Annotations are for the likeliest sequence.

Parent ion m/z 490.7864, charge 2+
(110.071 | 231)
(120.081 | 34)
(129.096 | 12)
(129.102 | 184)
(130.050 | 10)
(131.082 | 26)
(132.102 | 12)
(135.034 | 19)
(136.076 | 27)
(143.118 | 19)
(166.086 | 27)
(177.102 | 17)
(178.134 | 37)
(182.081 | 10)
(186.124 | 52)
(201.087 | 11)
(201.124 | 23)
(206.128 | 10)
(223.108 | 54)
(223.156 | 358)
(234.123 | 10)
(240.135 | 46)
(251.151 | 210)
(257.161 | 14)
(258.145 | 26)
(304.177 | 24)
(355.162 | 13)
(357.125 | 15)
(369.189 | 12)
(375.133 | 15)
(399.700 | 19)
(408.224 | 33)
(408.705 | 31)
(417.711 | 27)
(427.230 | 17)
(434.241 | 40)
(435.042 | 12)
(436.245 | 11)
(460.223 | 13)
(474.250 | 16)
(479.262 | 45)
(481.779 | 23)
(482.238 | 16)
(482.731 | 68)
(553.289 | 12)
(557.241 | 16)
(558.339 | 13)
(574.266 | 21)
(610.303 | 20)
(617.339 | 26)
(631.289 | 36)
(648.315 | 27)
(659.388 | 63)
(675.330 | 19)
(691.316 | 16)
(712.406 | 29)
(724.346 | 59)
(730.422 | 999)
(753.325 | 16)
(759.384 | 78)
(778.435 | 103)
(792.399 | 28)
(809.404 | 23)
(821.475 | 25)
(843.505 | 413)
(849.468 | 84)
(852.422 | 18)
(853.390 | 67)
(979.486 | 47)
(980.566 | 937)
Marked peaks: 110.071 Imm-H | 132.102 y1 | 223.156 a2 | 251.151 b2 | 304.177 b3-18 | 481.779 precursor-18^2 | 558.339 y5 | 659.388 y6 | 712.406 y7-18 | 730.422 y7 | 778.435 b7 | 821.475 a8 | 843.505 y8 | 849.468 b8 | 980.566 precursor
Top candidate: HIATRAQAI (almost certain)
Modified residues: none
Chemical formula: C42H73N15O12
Calculated mass: 979.5563 Da
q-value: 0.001
From protein: 1-phosphatidylinositol 3-phosphate 5-kinase (PIKFYVE, Q9Y2I7)
Protein positions: 399-407
Protein's organism: Homo sapiens
Order not fixed by the main ion series: R5-Q7
Likely also present: KENMAGKGF (2+, m/z 491.25): 166.086 y1 | 223.108 y2 | 258.145 b2 | 408.224 y4 | 479.262 y5 | 574.266 b5 | 610.303 y6 | 631.289 b6 | 724.346 y7 | 759.384 b7 | 853.390 y8

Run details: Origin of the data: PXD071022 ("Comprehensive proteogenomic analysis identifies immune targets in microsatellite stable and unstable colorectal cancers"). Species of origin: Homo sapiens. The sample: material: primary tumor tissue (colon); clinical group: colorectal signet ring cell carcinoma; extract: HLA class I peptides (W6/32 immunoprecipitation). The analysis was done without digesting the sample with a protease. Instrument of acquisition: Orbitrap Ascend.